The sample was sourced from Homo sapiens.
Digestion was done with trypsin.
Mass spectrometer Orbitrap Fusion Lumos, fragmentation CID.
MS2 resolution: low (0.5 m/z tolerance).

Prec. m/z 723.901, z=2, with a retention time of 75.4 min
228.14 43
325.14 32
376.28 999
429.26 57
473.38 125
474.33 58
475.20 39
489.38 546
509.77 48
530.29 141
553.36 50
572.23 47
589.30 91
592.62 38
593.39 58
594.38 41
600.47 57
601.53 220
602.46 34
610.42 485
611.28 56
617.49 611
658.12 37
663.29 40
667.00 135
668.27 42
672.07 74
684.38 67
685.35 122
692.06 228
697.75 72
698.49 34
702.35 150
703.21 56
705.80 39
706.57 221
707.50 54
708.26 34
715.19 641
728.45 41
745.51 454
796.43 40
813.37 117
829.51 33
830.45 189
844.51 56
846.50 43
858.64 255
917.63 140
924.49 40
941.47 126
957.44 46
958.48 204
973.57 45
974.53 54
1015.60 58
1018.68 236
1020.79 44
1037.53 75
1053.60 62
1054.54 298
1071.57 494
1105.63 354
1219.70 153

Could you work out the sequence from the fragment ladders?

For the precursor at m/z 723.901 in charge state 2+, the neutral mass is 1445.787 Da.

y series from the C-terminal end, starting value H2O + H+ (19.018):
y1 376.28: +357.26 = K(+229.16)
y2 489.38: +113.10 = L/I
y3 617.49: +128.11 = Q
y4 745.51: +128.02 = Q
y5 858.64: +113.13 = L/I
y6 1018.68: +160.04 = C(+57.02)
y7 1105.63: +86.95 = S
y8 1219.70: +114.07 = N
Subtracting the last y ion from MH+: 227.09 = a mass that would fit A + R, or L/I + N, or Q + V

For the b series, read from the N-terminus and start from a proton (1.007):
b2 228.14: +227.13 = a mass that would fit A + R, or L/I + N, or Q + V
b4 429.26: +201.12 = a mass that would fit N + S
b5 589.30: +160.04 = C(+57.02)
b6 702.35: +113.05 = L/I
b7 830.45: +128.10 = Q
b8 958.48: +128.03 = Q
b9 1071.57: +113.09 = L/I
From the end of the b ladder to the whole peptide (MH+, less water): 357.21 = K(+229.16)

Together the steps give [227.13 Da]NSC[+57.0215]LQQLK[+229.1629], with each open stretch written as its mass. Each L may be isoleucine.

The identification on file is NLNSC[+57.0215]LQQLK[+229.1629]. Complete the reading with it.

- NL: calculated 227.127, observed 227.13
Whole peptide: calculated 1445.786 Da, measured 1445.787.

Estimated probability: 99%
Interpreted peaks: 228.14 [b2], 325.14 [b3-NH3], 376.28 [y1], 429.26 [b4], 489.38 [y2], 553.36 [y7 2+], 572.23 [b5-NH3], 589.30 [b5], 600.47 [y3-NH3], 601.53 [y8-H2O 2+], 610.42 [y8 2+], 617.49 [y3], 667.00 [y9 2+], 684.38 [b6-H2O], 685.35 [b6-NH3], 702.35 [b6], 703.21 [b6 13C], 715.19 [precursor-H2O 2+], 728.45 [y4-NH3], 745.51 [y4], 813.37 [b7-NH3], 830.45 [b7], 858.64 [y5], 941.47 [b8-NH3], 958.48 [b8], 1018.68 [y6], 1053.60 [b9-H2O], 1054.54 [b9-NH3], 1071.57 [b9], 1105.63 [y7], 1219.70 [y8]